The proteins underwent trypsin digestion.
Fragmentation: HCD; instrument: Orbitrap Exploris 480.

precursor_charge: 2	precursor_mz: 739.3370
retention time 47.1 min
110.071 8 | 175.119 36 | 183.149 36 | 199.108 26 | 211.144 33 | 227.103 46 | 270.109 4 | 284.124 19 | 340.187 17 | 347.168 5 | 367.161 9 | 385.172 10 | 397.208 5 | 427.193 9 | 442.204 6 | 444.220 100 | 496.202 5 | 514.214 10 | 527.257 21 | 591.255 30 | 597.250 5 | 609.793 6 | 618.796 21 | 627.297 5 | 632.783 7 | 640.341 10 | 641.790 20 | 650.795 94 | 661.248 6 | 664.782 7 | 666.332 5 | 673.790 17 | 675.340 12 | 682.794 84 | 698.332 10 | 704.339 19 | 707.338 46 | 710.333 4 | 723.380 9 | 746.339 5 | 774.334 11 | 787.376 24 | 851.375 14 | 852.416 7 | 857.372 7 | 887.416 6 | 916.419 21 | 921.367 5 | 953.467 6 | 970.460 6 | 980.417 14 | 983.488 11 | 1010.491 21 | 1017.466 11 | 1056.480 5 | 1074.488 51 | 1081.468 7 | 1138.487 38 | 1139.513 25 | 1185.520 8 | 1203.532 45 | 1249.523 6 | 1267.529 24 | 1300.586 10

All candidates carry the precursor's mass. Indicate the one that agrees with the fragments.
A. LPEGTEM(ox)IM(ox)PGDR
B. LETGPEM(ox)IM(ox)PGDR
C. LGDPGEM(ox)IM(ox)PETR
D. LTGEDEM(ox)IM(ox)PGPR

Answer: A
For the b and y ions, the match counts are 17 for A, 11 for B, 2 for C and 2 for D.

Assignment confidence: secure
Interpreted peaks: 175.12 (y1), 183.15 (a2), 199.11 (internal-PE-CO), 211.14 (b2), 227.10 (internal-PE), 270.11 (internal-PGD), 284.12 (internal-PEG), 340.19 (b3), 347.17 (y3), 385.17 (internal-PEGT), 397.21 (b4), 427.19 (y4-NH3), 444.22 (y4), 514.21 (internal-PEGTE), 527.26 (y5-CH4SO), 591.26 (y5), 627.30 (b6), 640.34 (y6-CH4SO), 650.80 (y12-CH4SO++), 661.25 (internal-PEGTEM(ox)), 673.79 (y12-H2O++), 682.79 (y12++), 704.34 (y6), 707.34 (precursor-CH4SO++), 710.33 (b7-CH4SO), 746.34 (a7), 774.33 (b7), 787.38 (y7-CH4SO), 851.38 (y7), 887.42 (b8), 916.42 (y8-CH4SO), 970.46 (b9-CH4SO), 980.42 (y8), 1017.47 (y9-CH4SO), 1074.49 (y10-CH4SO), 1081.47 (y9), 1138.49 (y10), 1203.53 (y11-CH4SO), 1249.52 (y11-H2O), 1267.53 (y11), 1300.59 (y12-CH4SO)